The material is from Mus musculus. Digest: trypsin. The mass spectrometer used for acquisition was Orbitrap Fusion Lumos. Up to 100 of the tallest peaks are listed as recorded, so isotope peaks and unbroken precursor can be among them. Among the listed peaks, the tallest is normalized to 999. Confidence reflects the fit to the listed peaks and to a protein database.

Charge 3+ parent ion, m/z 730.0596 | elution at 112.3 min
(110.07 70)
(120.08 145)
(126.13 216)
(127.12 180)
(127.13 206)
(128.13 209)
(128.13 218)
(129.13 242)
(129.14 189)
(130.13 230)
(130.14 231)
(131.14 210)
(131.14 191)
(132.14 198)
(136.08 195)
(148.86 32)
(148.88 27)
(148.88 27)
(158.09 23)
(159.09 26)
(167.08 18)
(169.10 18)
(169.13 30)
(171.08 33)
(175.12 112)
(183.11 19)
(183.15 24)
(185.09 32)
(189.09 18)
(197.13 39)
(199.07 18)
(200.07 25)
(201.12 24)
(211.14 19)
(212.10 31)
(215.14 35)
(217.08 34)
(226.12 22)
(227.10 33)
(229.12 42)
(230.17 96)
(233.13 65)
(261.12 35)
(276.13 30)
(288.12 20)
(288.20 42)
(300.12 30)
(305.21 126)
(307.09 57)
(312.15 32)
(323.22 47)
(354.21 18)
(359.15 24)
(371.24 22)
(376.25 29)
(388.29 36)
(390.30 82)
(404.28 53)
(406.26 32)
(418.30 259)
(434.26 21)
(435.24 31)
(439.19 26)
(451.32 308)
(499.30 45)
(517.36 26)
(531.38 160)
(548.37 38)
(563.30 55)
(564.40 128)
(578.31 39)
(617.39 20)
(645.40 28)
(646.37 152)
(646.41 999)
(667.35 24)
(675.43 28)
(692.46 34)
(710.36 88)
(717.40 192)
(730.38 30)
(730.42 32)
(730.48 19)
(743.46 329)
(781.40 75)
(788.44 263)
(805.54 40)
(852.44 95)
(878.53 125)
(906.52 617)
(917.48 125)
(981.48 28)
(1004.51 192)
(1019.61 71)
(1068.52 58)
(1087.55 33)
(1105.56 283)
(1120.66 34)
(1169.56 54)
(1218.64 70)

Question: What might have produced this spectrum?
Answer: (tmtpro)-ILDPYITSEAAFQM(ox)LR
Estimated confidence: 99%
Alternatives: n/a

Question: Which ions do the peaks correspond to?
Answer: 175.12 -> y1 | 288.20 -> y2 | 435.24 -> y3 | 563.30 -> y4 | 710.36 -> y5 | 781.40 -> y6 | 852.44 -> y7 | 981.48 -> y8 | 1068.52 -> y9 | 1169.56 -> y10 | 418.30 -> b1 | 531.38 -> b2 | 646.41 -> b3 | 743.46 -> b4 | 906.52 -> b5 | 1019.61 -> b6 | 1120.66 -> b7 | 158.09 -> y1-NH3 | 371.24 -> y3-CH4SO | 499.30 -> y4-CH4SO | 646.37 -> y5-CH4SO | 717.40 -> y6-CH4SO | 788.44 -> y7-CH4SO | 917.48 -> y8-CH4SO | 1004.51 -> y9-CH4SO | 1105.56 -> y10-CH4SO | 1218.64 -> y11-CH4SO | 390.30 -> a1 | 878.53 -> a5 | 171.08 -> internal-TS-H2O | 189.09 -> internal-TS | 197.13 -> internal-IT-H2O | 199.07 -> internal-SE-H2O | 201.12 -> internal-LD-CO | 215.14 -> internal-IT | 217.08 -> internal-SE | 229.12 -> internal-LD | 233.13 -> internal-PY-CO | 261.12 -> internal-PY | 276.13 -> internal-FQ | 288.12 -> internal-SEA | 359.15 -> internal-SEAA | 120.08 -> immonium F | 136.08 -> immonium Y | 305.21 -> cleaved tag | 126.13 -> reporter | 127.12 -> reporter | 127.13 -> reporter | 128.13 -> reporter | 128.13 -> reporter | 129.13 -> reporter | 129.14 -> reporter | 130.13 -> reporter | 130.14 -> reporter | 131.14 -> reporter | 131.14 -> reporter | 132.14 -> reporter

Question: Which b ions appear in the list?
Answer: b1, b2, b3, b4, b5, b6 and b7.

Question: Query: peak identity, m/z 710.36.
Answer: Ion: y5. m/z: 710.36. Corresponds to the last 5 residues (FQMLR), charge 1+.